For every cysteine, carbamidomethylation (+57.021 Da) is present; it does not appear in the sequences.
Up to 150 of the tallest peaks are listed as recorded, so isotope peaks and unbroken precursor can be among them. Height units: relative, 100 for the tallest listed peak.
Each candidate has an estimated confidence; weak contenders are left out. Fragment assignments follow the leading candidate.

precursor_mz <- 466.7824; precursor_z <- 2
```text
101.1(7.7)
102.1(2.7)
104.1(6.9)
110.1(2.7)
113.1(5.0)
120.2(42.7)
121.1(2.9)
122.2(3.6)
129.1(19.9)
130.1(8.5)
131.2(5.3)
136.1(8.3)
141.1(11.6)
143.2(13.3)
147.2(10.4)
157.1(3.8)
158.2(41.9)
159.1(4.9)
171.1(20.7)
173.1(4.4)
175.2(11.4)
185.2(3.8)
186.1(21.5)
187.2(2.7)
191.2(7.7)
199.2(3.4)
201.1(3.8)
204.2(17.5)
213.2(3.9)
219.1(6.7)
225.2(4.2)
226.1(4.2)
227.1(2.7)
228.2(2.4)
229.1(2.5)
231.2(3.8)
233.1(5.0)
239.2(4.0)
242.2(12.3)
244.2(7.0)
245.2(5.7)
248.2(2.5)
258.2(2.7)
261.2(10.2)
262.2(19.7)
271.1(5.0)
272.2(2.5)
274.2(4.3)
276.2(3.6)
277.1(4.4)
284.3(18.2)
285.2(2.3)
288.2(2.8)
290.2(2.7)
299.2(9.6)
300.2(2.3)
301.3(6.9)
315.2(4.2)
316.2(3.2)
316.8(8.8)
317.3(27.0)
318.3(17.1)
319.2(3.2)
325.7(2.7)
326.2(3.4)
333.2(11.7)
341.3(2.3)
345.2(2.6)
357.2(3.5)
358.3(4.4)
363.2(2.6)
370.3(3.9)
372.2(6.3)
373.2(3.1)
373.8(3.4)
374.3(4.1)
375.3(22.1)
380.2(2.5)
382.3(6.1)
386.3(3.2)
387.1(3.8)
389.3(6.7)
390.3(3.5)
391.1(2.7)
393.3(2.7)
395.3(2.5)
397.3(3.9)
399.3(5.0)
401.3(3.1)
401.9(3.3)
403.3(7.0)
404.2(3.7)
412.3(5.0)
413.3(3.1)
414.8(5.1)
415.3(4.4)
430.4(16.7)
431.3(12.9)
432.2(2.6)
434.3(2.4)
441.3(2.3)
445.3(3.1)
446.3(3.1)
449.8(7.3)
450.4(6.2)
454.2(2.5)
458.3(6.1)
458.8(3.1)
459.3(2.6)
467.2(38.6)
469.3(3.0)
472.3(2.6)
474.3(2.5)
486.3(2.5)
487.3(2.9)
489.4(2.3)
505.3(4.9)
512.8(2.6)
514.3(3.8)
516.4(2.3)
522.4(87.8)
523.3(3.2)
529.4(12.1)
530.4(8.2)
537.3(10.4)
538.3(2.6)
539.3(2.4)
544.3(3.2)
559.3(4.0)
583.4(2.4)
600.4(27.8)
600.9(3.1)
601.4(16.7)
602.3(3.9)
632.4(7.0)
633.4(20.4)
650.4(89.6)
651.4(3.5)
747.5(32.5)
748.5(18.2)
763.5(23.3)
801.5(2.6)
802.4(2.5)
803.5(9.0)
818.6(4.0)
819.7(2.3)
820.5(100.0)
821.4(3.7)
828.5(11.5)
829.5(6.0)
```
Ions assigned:
- y1, 147.2
- y2, 204.2
- y3, 317.3
- y4, 430.4
- y5, 529.4
- y6, 600.4
- y7, 747.5
- y8, 818.6
- b2, 186.1
- b3, 333.2
- y1-H2O, 129.1
- y3-H2O, 299.2
- a2, 158.2
- immonium F, 120.2
- y7 iso1, 748.5
- y8 iso1, 819.7
Peptide matches:
1. NAFAVILGK, confident, 99%
Formula: C44H73N11O11; Share of listed intensity explained: 24%; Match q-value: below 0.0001; Source protein: 1-(5-phosphoribosyl)-5-[(5-phosphoribosylamino)methylideneamino] imidazole-4-carboxamide isomerase (hisA, A9A5X1); Location: 211-219; Species: Nitrosopumilus maritimus; Residues whose order the peaks leave open: none

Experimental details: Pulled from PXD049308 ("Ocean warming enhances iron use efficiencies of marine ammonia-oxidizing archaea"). The sample originates from Nitrosopumilus maritimus SCM1. Digestion protease: trypsin. Instrument of acquisition: Orbitrap Fusion. Fragment m/z values are accurate only to about 0.5.